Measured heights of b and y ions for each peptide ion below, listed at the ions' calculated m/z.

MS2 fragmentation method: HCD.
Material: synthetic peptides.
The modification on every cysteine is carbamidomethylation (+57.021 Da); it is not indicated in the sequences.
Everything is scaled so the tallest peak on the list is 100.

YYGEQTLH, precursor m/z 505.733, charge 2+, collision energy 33
156.0768,71 [y1]
269.1608,27 [y2]
327.1339,11 [b2]
370.2085,16 [y3]
384.1554,4 [b3]
424.2009,4 [y7(2+)]
498.2671,9 [y4]
627.3097,7 [y5]
684.3311,100 [y6]
847.3945,32 [y7]

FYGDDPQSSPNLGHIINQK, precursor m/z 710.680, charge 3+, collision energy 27
147.1128,2 [y1]
275.1714,1 [y2]
311.1390,22 [b2]
368.1605,5 [b3]
376.7243,2 [y6(2+)]
389.2143,9 [y3]
405.2350,1 [y7(2+)]
483.1874,6 [b4]
502.2984,7 [y4]
567.3250,14 [y10(2+)]
598.2144,16 [b5]
610.8409,6 [y11(2+)]
615.3824,6 [y5]
654.3569,8 [y12(2+)]
718.3862,4 [y13(2+)]
752.4413,3 [y6]
766.9126,100 [y14(2+)]
809.4628,9 [y7]
824.4261,19 [y15(2+)]
881.9396,5 [y16(2+)]
910.4503,68 [y17(2+)]
922.5469,1 [y8]
991.9819,7 [y18(2+)]
992.4634,11 [b18(2+)]
997.3898,1 [b9]
1036.5898,1 [y9]
1133.6426,22 [y10]
1220.6746,7 [y11]
1307.7067,8 [y12]

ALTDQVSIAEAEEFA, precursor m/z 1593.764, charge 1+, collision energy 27
529.2617,27 [b5]
628.3301,100 [b6]
715.3621,64 [b7]
828.4462,58 [b8]
899.4833,44 [b9]
1028.5259,40 [b10]
1099.5630,38 [b11]
1228.6056,26 [b12]
1357.6482,19 [b13]

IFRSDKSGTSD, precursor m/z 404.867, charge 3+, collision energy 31
134.0448,31 [y1]
221.0768,15 [y2]
261.1598,2 [b2]
374.2110,1 [b6(2+)]
417.7271,3 [b7(2+)]
446.2378,1 [b8(2+)]
476.7202,7 [y9(2+)]
496.7616,2 [b9(2+)]
540.2776,2 [b10(2+)]
550.2543,100 [y10(2+)]
594.2729,1 [y6]
619.3198,8 [b5]
747.4148,4 [b6]
796.3319,2 [y8]
834.4468,1 [b7]

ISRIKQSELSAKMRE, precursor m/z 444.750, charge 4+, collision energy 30
200.1394,1 [b5(3+)]
201.1234,2 [b2]
282.1521,3 [y4(2+)]
299.7054,1 [b5(2+)]
304.1616,3 [y2]
317.6707,3 [y5(2+)]
357.2245,5 [b3]
361.1867,8 [y6(2+)]
363.7347,8 [b6(2+)]
417.7287,12 [y7(2+)]
435.2020,22 [y3]
470.3085,2 [b4]
471.7720,6 [b8(2+)]
482.2500,3 [y8(2+)]
525.7661,19 [y9(2+)]
525.9594,4 [y13(3+)]
528.3140,2 [b9(2+)]
554.9700,100 [y14(3+)]
563.2970,11 [y4]
571.8300,2 [b10(2+)]
589.7953,7 [y10(2+)]
598.4035,10 [b5]
634.3341,8 [y5]
653.8428,2 [y11(2+)]
721.3661,16 [y6]
834.4502,5 [y7]
942.5367,1 [b8]
963.4928,2 [y8]

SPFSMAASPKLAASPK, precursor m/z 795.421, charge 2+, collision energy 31
147.1128,12 [y1]
185.0921,29 [b2]
244.1656,59 [y2]
331.1976,24 [y3]
332.1605,35 [b3]
402.2347,6 [y4]
419.1925,41 [b4]
473.2718,12 [y5]
520.8086,6 [y11(2+)]
550.2330,18 [b5]
586.3288,18 [y12(2+)]
621.2701,29 [b6]
629.8448,35 [y13(2+)]
692.3073,18 [b7]
703.3790,29 [y14(2+)]
751.9054,35 [y15(2+)]
779.3392,12 [b8]
811.5036,65 [y8]
898.5356,71 [y9]
969.5728,82 [y10]
1040.6099,100 [y11]
1117.5710,6 [b11]
1171.6504,41 [y12]
1258.6824,47 [y13]
1259.6453,24 [b13]
1346.6772,24 [b14]
1405.7509,18 [y14]

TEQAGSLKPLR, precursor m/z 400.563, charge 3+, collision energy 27
175.1190,15 [y1]
193.1315,4 [y3(2+)]
231.0975,44 [b2]
257.1790,4 [y4(2+)]
288.2030,2 [y2]
313.7210,2 [y5(2+)]
357.2371,8 [y6(2+)]
359.1561,4 [b3]
385.2558,100 [y3]
385.7478,38 [y7(2+)]
421.2664,81 [y8(2+)]
485.2956,96 [y9(2+)]
513.3508,31 [y4]
549.8170,50 [y10(2+)]
626.4348,15 [y5]
713.4669,8 [y6]
770.4883,40 [y7]
841.5254,21 [y8]